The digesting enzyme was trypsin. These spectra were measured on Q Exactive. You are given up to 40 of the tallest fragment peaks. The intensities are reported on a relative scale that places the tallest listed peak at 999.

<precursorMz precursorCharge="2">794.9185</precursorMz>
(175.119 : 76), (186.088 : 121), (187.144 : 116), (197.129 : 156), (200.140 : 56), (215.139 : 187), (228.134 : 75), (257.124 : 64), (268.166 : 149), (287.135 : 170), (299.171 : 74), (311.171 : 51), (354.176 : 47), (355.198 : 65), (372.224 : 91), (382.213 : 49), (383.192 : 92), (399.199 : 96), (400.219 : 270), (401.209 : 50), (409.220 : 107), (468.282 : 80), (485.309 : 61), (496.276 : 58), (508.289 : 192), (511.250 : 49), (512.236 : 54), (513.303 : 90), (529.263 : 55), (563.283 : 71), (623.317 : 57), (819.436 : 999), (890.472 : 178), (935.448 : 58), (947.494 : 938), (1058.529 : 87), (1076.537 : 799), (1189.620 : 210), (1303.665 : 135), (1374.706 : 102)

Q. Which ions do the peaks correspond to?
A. 175.12 is y1 +R, 409.22 is y3 +AY, 508.29 is y4 +V, 623.32 is y5 +D, 819.44 is y7 +PV, 890.47 is y8 +A, 947.49 is y9 +G, 1076.54 is y10 +E, 1189.62 is y11 +L, 1303.67 is y12 +N, 1374.71 is y13 +A, 215.14 is b2 +IT, 400.22 is b4 +AN, 513.30 is b5 +L, 1058.53 is y10-H2O, 197.13 is b2-H2O, 268.17 is b3-H2O, 382.21 is b4-H2O, 383.19 is b4-NH3, 496.28 is b5-NH3, 187.14 is a2, 372.22 is a4, 485.31 is a5, 186.09 is internal-AN, 200.14 is internal-NL-CO, 228.13 is internal-NL, 287.14 is internal-TAN, 299.17 is internal-ANL

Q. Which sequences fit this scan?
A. {"ITANLEGAPVDVAYR": "99%"}

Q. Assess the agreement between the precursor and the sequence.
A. The calculated m/z comes out at 794.9201, for an error of -2.0 ppm.

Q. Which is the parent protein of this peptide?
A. Cysteine synthase A (F7D13_00430, A0ABX6EFH0, Methylocystis rosea), residues 242 to 256 (shared; other genes: 1).

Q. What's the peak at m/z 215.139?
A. You are looking at b2 at m/z 215.139, which corresponds to the first 2 residues (IT), charge 1+.